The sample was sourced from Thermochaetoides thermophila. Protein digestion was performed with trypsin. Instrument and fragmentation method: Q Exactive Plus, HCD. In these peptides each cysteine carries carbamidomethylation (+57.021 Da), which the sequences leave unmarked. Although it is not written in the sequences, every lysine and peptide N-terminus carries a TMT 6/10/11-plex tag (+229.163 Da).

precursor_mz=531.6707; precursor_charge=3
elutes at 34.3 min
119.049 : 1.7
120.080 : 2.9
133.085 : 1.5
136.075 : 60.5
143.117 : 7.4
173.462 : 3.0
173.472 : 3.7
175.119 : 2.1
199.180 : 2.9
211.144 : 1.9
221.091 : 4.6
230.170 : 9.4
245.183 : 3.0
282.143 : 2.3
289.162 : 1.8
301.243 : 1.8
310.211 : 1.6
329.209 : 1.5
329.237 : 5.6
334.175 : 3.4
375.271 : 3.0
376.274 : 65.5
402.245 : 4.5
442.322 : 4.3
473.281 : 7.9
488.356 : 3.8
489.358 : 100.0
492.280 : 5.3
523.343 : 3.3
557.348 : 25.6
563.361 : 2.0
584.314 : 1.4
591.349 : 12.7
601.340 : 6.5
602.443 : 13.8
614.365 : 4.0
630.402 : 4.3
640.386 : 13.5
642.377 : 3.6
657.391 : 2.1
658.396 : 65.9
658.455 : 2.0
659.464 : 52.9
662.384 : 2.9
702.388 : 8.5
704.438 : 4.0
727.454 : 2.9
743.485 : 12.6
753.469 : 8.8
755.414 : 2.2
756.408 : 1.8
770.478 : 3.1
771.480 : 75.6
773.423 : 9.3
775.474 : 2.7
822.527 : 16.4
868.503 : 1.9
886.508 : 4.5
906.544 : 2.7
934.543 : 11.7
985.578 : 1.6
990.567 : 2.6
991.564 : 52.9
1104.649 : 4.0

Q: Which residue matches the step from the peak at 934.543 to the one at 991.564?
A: Gap 57.021: glycine (G), residue mass 57.021.

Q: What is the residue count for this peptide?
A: Residues: 10.

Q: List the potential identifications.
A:
1. VLDTLYGIIK	0.99

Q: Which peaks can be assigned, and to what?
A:
136.075  imm(Y)
221.091  internal YG
230.170  cleaved tag
245.183  y2²⁺
301.243  a1
329.237  b1
334.175  internal LYG
376.274  y1
442.322  b2
489.358  y2
557.348  b3
602.443  y3
630.402  a4
640.386  b4-H2O
658.396  b4
659.464  y4
743.485  a5
753.469  b5-H2O
771.480  b5
822.527  y5
906.544  a6
934.543  b6
991.564  b7
1104.649  b8

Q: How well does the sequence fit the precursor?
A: Expected m/z 531.6724; deviation -3.3 ppm.

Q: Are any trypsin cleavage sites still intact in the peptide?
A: No missed cleavages.

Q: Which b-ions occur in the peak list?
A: b1, b2, b3, b4, b5, b6, b7 and b8.